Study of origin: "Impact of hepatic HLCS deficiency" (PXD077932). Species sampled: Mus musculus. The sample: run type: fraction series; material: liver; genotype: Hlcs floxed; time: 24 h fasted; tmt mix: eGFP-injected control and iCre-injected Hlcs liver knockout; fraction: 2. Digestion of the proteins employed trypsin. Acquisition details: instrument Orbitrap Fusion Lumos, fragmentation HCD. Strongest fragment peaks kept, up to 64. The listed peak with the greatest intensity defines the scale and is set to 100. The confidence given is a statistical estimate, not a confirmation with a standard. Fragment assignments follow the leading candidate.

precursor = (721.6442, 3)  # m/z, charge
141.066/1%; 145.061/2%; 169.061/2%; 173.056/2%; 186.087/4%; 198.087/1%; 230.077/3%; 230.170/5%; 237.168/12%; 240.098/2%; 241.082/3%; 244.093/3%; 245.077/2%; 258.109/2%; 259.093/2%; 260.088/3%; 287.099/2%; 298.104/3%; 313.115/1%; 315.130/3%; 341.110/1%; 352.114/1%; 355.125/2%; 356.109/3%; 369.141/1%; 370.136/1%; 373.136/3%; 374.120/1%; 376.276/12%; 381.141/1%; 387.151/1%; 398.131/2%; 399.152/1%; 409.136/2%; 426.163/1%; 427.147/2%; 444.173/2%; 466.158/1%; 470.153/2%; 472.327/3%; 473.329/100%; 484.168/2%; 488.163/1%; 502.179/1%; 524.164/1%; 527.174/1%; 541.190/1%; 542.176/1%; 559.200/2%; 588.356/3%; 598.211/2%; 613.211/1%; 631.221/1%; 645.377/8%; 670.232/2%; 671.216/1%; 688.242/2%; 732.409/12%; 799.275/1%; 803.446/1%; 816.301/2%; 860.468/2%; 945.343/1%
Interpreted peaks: 376.276: y_1 +K[TMT6plex], 473.329: y_2 +P, 237.168: y_2++, 588.356: y_3 +D, 645.377: y_4 +G, 732.409: y_5 +S, 803.446: y_6 +A, 860.468: y_7 +G, 186.087: b_2 +AN, 315.130: b_3 +E, 444.173: b_4 +E, 559.200: b_5 +D, 688.242: b_6 +E, 816.301: b_7 +Q, 945.343: b_8 +E, 169.061: b_2-NH3, 298.104: b_3-NH3, 426.163: b_4-H2O, 427.147: b_4-NH3, 541.190: b_5-H2O, 542.176: b_5-NH3, 670.232: b_6-H2O, 671.216: b_6-NH3, 799.275: b_7-NH3, 145.061: internal SG, 173.056: internal GD, 230.077: internal GGD, 240.098: internal EQ-H2O, 241.082: internal EE-H2O, 244.093: internal NE, 245.077: internal ED, 258.109: internal EQ, 259.093: internal EE, 260.088: internal SGD, 287.099: internal GGDG, 355.125: internal NEE-H2O, 356.109: internal EED-H2O, 369.141: internal EQE-H2O, 373.136: internal NEE, 374.120: internal EED, 387.151: internal EQE, 488.163: internal NEED, 502.179: internal EDEQ, 230.170: intact tag
First choice: ANEEDEQEEGGDGASGDPK[TMT6plex]
Assignment confidence: 99%
Modifications: a TMT 6/10/11-plex tag on K19
Chemical formula: C82[13C]4H132N23[15N]O41
Calculated mass: 2161.9086 Da
Precursor error: +1.0 ppm
Intensity explained: 89%
Cleavages seen: 14 of 18
Order taken from the database: A1-N2, E9-D12